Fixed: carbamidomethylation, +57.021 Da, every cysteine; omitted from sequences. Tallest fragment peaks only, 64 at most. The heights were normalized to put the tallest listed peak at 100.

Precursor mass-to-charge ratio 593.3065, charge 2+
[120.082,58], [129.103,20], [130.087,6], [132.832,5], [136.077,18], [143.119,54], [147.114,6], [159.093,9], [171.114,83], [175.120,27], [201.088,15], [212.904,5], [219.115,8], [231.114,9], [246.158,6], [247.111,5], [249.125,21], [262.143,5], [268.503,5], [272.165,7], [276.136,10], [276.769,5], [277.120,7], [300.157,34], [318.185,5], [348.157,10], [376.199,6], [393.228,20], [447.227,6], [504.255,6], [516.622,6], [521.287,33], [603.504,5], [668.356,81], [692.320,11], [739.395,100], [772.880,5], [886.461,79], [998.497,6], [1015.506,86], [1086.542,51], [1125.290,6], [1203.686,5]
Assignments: 175.120 -> y1; 246.158 -> y2; 393.228 -> y3; 521.287 -> y4; 668.356 -> y5; 739.395 -> y6; 886.461 -> y7; 1015.506 -> y8; 1086.542 -> y9; 171.114 -> b2; 300.157 -> b3; 447.227 -> b4; 376.199 -> y3-NH3; 504.255 -> y4-NH3; 143.119 -> a2; 272.165 -> a3; 201.088 -> internal AE; 219.115 -> internal FA; 249.125 -> internal EF-CO; 276.136 -> internal FQ; 277.120 -> internal EF; 348.157 -> internal AEF; 120.082 -> Imm-F
Peptide: VAEFAFQFAR
Probability correct: 99%
Alternatives: none close
Modifications: none
Molecular formula: C57H80N14O14
Share of listed intensity explained: 85%
Bonds covered: 9 of 9
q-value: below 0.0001
Protein match: Isocitrate dehydrogenase [NAD] subunit, mitochondrial (LOC113493780, A0A7E5VHB9)
Location: 206-215
Residues the ladder does not order: none

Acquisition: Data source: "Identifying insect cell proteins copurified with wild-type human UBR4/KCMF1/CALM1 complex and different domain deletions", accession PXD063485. Taxonomy: Trichoplusia ni. The sample: strain: High Five cells; material: purified recombinant human UBR4/KCMF1/CALM1 complex with copurified insect proteins; extract: HisTrap affinity and size-exclusion purification. Proteins were cut into peptides with trypsin. For these measurements the instrument was Orbitrap Exploris 480 and fragmentation was done by HCD.